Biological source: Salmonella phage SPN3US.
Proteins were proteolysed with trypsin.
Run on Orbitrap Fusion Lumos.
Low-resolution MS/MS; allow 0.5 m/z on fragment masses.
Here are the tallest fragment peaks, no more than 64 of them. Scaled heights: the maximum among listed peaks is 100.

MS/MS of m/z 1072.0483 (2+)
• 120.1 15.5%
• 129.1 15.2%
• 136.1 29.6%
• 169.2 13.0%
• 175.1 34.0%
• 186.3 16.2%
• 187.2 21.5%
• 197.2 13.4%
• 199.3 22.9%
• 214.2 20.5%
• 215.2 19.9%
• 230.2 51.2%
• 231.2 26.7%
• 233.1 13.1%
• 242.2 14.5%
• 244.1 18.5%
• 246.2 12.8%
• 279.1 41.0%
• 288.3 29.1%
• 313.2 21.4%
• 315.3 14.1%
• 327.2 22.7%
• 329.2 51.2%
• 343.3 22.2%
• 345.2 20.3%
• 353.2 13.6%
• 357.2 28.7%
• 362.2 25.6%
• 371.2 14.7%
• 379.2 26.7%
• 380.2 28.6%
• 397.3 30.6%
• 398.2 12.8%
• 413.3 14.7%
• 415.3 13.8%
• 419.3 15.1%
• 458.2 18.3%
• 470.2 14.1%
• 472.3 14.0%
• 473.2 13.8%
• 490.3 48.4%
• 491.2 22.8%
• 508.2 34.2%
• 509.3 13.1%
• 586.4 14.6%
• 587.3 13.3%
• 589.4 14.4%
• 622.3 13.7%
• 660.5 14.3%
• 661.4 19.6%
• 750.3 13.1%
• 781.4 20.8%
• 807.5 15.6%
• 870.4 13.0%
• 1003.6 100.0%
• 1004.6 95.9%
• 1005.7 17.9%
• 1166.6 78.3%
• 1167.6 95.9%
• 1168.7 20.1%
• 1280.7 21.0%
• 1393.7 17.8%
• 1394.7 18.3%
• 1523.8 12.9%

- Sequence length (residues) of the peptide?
  Peptide length = 18 residues.

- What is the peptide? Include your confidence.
  YDTQIENIYPVFAVAMLR
Posterior probability: 0.99

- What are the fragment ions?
  F immonium (120.1), y1+ (175.1), b2+ (279.1), y2+ (288.3), b3-H2O+ (362.2), b3+ (380.2), y3+ (419.3), y4-H2O+ (472.3), y4+ (490.3), b4+ (508.2), b4+ isotope (509.3), y5+ (589.4), y6+ (660.5), b6+ (750.3), y7+ (807.5), y9+ (1003.6), y10+ (1166.6), y12+ (1393.7), y12+ isotope (1394.7)

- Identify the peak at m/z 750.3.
  The signal at m/z 750.3 is annotated b6+: the first 6 residues (YDTQIE), charge 1+.